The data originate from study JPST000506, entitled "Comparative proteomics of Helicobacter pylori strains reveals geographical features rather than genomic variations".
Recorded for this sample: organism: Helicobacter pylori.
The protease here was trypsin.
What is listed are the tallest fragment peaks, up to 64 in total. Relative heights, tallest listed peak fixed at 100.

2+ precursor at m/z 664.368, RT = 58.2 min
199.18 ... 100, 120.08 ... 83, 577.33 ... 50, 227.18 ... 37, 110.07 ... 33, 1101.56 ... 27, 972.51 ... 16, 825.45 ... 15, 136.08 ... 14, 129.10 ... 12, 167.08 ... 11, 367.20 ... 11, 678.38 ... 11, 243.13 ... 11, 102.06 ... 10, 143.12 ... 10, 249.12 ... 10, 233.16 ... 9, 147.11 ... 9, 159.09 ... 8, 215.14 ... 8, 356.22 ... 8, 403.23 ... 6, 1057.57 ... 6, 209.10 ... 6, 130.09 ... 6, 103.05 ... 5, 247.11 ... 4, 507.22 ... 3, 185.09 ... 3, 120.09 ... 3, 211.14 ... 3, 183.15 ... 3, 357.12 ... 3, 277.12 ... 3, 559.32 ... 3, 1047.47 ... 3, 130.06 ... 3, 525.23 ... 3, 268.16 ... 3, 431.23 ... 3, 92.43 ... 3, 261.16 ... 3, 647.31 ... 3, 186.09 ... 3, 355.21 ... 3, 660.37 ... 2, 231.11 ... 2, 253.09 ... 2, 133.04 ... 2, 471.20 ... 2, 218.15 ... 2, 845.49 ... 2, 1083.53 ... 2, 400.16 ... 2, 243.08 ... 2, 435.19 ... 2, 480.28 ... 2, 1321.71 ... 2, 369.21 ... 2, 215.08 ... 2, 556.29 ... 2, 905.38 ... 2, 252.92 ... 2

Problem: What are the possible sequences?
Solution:
  IIEFFTPLGYK (confidence 99%)

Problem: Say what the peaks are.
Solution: 199.18: a2, 120.08: immonium F, 577.33: y5, 227.18: b2, 1101.56: y9, 972.51: y8, 825.45: y7, 136.08: immonium Y, 129.10: y1-H2O, 367.20: y3, 678.38: y6, 243.13: int IE, 102.06: immonium E, 249.12: int FT, 147.11: y1, 215.14: int IE-CO, 356.22: b3, 130.09: y1-NH3, 211.14: int PL, 183.15: int PL-CO, 277.12: int EF, 525.23: int EFFT, 268.16: int PLG, 431.23: int PLGY, 660.37: y6-H2O, 231.11: int FT-H2O, 480.28: y4, 369.21: int TPLG